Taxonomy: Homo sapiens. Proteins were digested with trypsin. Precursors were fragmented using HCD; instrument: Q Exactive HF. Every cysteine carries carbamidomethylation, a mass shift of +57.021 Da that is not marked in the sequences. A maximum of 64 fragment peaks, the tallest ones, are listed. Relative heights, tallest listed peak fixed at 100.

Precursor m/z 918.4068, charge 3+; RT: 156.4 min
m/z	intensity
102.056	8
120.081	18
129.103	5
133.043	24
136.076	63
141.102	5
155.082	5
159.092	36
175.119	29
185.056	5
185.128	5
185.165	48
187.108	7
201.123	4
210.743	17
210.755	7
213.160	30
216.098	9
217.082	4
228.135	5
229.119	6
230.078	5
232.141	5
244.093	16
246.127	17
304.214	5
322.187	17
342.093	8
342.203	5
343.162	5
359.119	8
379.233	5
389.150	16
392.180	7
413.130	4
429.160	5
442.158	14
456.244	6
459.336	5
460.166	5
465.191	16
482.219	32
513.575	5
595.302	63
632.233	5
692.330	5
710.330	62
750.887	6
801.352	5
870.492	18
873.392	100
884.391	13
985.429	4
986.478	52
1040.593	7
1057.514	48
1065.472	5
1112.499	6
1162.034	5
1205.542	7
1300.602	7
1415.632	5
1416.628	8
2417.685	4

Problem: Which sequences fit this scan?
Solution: LVENTDETYCIDNEALYDICFR (0.99)

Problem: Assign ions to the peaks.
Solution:
175.119,y1
322.187,y2
482.219,y3
595.302,y4
710.330,y5
873.392,y6
986.478,y7
1057.514,y8
1300.602,y10
1415.632,y11
213.160,b2
342.203,b3
456.244,b4
1065.472,b9
465.191,y3-17
185.165,a2
185.128,internal-AL
201.123,internal-VE-28
216.098,internal-NT
217.082,internal-TD
229.119,internal-VE
230.078,internal-DN
244.093,internal-EN
343.162,internal-VEN
359.119,internal-DNE
389.150,internal-CID
392.180,internal-LYD
460.166,internal-ENTD
102.056,immonium E
120.081,immonium F
133.043,immonium C(cam)
136.076,immonium Y
1416.628,y11 isotope

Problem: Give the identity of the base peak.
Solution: The ion y6 accounts for m/z 873.392: the last 6 residues (YDICFR), charge 1+.

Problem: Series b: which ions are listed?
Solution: b2, b3, b4 and b9.

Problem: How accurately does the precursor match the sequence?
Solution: The expected m/z is 918.4072, making the error -0.4 ppm.

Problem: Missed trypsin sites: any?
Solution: Zero.